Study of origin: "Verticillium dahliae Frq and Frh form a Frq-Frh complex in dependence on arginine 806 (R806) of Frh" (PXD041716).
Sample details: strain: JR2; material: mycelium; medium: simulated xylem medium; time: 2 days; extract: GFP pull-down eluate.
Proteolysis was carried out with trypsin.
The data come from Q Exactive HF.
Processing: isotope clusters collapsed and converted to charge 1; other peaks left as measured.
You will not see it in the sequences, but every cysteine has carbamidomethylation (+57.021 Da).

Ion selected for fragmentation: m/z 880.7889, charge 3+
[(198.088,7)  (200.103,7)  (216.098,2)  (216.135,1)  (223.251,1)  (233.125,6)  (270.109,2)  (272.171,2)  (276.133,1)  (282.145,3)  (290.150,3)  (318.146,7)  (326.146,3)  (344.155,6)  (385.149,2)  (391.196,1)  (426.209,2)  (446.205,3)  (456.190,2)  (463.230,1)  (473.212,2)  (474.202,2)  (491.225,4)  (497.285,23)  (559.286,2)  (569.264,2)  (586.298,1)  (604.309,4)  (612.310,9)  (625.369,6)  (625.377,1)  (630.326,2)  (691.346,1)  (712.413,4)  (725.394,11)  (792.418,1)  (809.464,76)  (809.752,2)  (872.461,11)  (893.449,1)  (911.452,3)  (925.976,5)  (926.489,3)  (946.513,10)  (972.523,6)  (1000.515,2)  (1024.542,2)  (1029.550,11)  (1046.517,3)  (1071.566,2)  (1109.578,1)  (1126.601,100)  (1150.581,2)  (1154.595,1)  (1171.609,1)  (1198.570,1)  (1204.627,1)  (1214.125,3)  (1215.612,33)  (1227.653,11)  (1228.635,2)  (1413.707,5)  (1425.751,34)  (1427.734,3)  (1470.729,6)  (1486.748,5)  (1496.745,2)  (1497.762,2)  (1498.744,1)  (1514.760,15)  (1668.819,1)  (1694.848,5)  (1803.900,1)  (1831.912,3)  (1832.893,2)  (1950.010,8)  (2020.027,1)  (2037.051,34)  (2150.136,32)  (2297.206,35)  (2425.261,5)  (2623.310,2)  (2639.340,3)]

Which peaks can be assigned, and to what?
272.171 -> y2 +PR, 497.285 -> y5 +PGA, 625.377 -> y6 +K, 712.413 -> y7 +S, 809.464 -> y8 +P, 972.523 -> y9 +Y, 1029.550 -> y10 +G, 1126.601 -> y11 +P, 1227.653 -> y12 +T, 1425.751 -> y14 +PT, 1694.848 -> y17 +PGD, 925.976 -> y18++ +R, 1950.010 -> y19 +V, 2037.051 -> y20 +S, 2150.136 -> y21 +L, 2297.206 -> y22 +F, 2425.261 -> y23 +Q, 216.098 -> b3 +GSA, 344.155 -> b4 +Q, 491.225 -> b5 +F, 604.309 -> b6 +L, 691.346 -> b7 +S, 946.513 -> b9 +VR, 1215.612 -> b12 +PGD, 1413.707 -> b14 +PT, 1514.760 -> b15 +T, 1668.819 -> b17 +PG, 1831.912 -> b18 +Y, 1109.578 -> y11-NH3, 2020.027 -> y20-NH3, 1204.627 -> y23-NH3++, 198.088 -> b3-H2O, 326.146 -> b4-H2O, 473.212 -> b5-H2O, 474.202 -> b5-NH3, 586.298 -> b6-H2O, 1496.745 -> b15-H2O, 463.230 -> a5, 1803.900 -> a18, 200.103 -> internal AQ, 216.135 -> internal SK, 270.109 -> internal PGD, 276.133 -> internal QF, 318.146 -> internal PGY, 426.209 -> internal RPGD, 630.326 -> internal PGYPSK

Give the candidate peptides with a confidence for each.
GSAQFLSVRPGDPTTPGYPSKPGAPR
Estimated confidence: confident
Lower-ranked matches: none close

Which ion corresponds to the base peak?
For m/z 1126.601, the assignment is y11: the last 11 residues (PGYPSKPGAPR), charge 1+.

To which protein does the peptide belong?
Glutamate carboxypeptidase (VDGE_01015, A0A444S9U1), residues 354 to 379 (shared; other genes: 1).